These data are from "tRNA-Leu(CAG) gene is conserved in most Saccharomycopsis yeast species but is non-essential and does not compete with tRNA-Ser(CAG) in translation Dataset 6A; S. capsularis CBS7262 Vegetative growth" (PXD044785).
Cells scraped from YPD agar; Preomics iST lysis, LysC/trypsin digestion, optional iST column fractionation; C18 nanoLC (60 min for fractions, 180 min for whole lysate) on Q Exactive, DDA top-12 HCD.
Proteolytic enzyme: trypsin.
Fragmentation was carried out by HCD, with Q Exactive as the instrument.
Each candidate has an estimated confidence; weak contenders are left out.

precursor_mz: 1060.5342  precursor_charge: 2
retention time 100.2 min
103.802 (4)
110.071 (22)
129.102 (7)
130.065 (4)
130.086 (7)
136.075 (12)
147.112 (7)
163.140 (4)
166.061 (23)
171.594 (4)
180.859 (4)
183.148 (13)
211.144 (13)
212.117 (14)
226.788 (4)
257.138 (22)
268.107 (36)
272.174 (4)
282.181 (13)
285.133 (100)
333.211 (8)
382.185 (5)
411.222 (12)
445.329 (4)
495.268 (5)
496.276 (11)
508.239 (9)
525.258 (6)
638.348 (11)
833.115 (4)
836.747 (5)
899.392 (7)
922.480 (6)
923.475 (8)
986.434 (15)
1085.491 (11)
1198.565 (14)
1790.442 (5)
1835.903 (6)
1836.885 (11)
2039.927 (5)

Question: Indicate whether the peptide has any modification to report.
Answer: No reportable modification.

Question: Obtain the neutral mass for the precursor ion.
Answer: 2119.054 Da, calculated as (m/z − 1.00728) × 2.

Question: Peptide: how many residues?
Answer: It has 19 residues.

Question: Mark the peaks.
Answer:
285.133 b2
110.071 imm H
257.138 a2
986.434 y9
211.144 int. PL
282.181 int. PLA
183.148 int. PL-CO
136.075 imm Y
411.222 int. PLAE
496.276 y4
638.348 int. PLAENI
1085.491 y10
333.211 y3
899.392 y8
129.102 y1-H2O
130.086 y1-NH3
147.112 y1
1835.903 y17
922.480 b8
495.268 b4
382.185 b3

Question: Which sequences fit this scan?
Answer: FHPLAENILVSSSNDYSVK (confident, 99%)

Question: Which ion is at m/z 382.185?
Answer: The peak at m/z 382.185 is b3: the first 3 residues (FHP), charge 1+.

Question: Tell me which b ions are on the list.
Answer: b2, b3, b4 and b8.